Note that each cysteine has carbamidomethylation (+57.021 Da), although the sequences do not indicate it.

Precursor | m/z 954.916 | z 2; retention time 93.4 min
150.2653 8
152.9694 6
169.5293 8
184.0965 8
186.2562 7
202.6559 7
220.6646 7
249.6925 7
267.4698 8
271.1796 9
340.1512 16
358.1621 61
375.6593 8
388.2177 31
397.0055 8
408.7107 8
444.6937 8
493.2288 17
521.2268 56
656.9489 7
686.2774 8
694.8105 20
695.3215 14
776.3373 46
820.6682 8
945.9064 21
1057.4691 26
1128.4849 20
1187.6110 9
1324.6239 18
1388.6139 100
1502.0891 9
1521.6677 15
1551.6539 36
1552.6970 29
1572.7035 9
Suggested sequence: K(+100.02)EYPYAYM(+15.99)EETPGSK (0.90)
Modified residues: succinylation on K1 and oxidation on M8
Molecular formula: C85H121N17O31S
Theoretical neutral mass: 1907.8135 Da
Explained intensity: 66%
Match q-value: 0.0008
Source protein: Acetolactate synthase catalytic subunit, mitochondrial (ILV2, P07342)
Measured neutral mass: 1907.817 Da
Identified fragments: b2-H2O at 340.1512 | b2 at 358.1621 | y4 at 388.2177 | a3 at 493.2288 | b3 at 521.2268 | y12++ at 694.8105 | y13++ at 776.3373 | parent-H2O++ at 945.9064 | y9 at 1057.4691 | y10 at 1128.4849 | y12 at 1388.6139 | y13 at 1551.6539

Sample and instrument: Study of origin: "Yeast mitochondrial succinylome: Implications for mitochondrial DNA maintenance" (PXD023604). Derived from Saccharomyces cerevisiae. The sample: material: mitochondria (mitoplasts); genotype: wild type; extract: anti-succinyllysine enrichment. Peptides were generated by digestion with trypsin. Instrument and fragmentation method: LTQ Orbitrap Elite, HCD.